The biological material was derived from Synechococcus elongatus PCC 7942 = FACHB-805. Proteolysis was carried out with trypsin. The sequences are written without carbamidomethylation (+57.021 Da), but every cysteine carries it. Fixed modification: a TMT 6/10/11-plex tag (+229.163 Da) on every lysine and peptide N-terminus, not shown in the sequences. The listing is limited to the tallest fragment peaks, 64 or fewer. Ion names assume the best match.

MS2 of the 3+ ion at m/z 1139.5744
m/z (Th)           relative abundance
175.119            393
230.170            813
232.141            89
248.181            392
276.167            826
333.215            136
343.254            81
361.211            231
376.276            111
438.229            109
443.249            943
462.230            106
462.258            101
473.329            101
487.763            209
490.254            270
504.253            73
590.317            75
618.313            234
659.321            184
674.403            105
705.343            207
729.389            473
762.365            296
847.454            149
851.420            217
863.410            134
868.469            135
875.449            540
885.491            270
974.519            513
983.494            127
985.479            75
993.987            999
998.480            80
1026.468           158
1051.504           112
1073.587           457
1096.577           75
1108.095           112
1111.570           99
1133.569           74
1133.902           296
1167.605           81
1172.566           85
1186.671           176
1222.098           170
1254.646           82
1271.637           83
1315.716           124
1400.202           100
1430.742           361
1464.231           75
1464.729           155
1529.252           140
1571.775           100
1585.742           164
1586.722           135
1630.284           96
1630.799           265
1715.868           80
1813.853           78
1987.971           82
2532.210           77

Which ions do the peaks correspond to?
{"y1 +R": 175.119, "y2 +T": 276.167, "y4 +GE": 462.230, "y7 +PAV": 729.389, "y8 +R": 885.491, "y8^2+": 443.249, "y16^2+": 851.420, "y19^2+ +GVE": 993.987, "y20^2+ +D": 1051.504, "y22^2+ +LE": 1172.566, "y23^2+ +V": 1222.098, "y24^2+ +V": 1271.637, "y27^2+ +SGI": 1400.202, "y28^2+ +Q": 1464.231, "b1 +M": 361.211, "b2 +E": 490.254, "b3 +Q": 618.313, "b4 +S": 705.343, "b5 +G": 762.365, "b6 +I": 875.449, "b7 +V": 974.519, "b8 +V": 1073.587, "b9 +L": 1186.671, "b10 +E": 1315.716, "b11 +D": 1430.742, "b14 +GVE": 1715.868, "b22": 2532.210, "y8-17": 868.469, "y9-17": 983.494, "y10-17": 1096.577, "y11-17": 1167.605, "y12-17": 1254.646, "y15-17": 1585.742, "y17-17": 1813.853, "y19-17^2+": 985.479, "a1": 333.215, "a2": 462.258, "a3": 590.317, "a6": 847.454, "p-18^3+": 1133.569, "p-17^3+": 1133.902, "cleaved tag": 230.170, "y28^2+ iso1": 1464.729}

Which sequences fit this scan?
MEQSGIVVLEDGVEVGCNSAIDRPAVGETR, 0.99

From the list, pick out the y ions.
y1, y2, y4, y7, y8, y16, y19, y20, y22, y23, y24, y27 and y28.

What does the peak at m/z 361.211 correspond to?
It is b1 at m/z 361.211: the first residue (M), charge 1+.

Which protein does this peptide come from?
UDP-3-O-acylglucosamine N-acyltransferase (lpxD, Q31N90), residues 204 to 233.

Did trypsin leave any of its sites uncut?
No missed cleavages.